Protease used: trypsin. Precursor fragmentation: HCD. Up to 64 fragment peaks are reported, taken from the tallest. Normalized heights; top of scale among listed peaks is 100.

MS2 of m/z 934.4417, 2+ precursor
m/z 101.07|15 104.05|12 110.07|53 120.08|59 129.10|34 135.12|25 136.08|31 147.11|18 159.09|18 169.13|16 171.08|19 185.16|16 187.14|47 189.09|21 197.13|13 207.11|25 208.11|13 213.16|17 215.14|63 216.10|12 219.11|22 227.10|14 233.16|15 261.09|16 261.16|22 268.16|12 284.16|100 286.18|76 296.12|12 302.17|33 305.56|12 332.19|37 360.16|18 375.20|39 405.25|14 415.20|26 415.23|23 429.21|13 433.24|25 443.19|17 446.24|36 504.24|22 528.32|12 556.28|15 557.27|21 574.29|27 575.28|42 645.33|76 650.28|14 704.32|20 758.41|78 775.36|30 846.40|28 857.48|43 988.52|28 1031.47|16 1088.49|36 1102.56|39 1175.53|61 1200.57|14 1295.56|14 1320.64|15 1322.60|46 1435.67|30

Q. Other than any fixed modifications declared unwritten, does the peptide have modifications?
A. No modification to report.

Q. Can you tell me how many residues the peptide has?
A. A total of 17 residues.

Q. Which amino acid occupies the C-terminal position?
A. Residue: lysine (K).

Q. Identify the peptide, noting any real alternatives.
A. STLMDSMNMVLAQNNAK [secure]

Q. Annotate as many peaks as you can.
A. y1+ (147.11); y3+ (332.19); y4+ (446.24); y5+ (574.29); y6+ (645.33); y7+ (758.41); y8+ (857.48); y9+ (988.52); y10+ (1102.56); y12+ (1320.64); y13+ (1435.67); b2+ (189.09); b3+ (302.17); y1-H2O+ (129.10); y4-NH3+ (429.21); y5-NH3+ (557.27); b2-H2O+ (171.08); b3-H2O+ (284.16); b4-H2O+ (415.20); int LMD (360.16); imm(Q) (101.07); imm(M) (104.05)

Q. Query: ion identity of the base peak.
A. You are looking at b3-H2O+ at m/z 284.16, which corresponds to the first 3 residues (STL), charge 1+ after loss of water.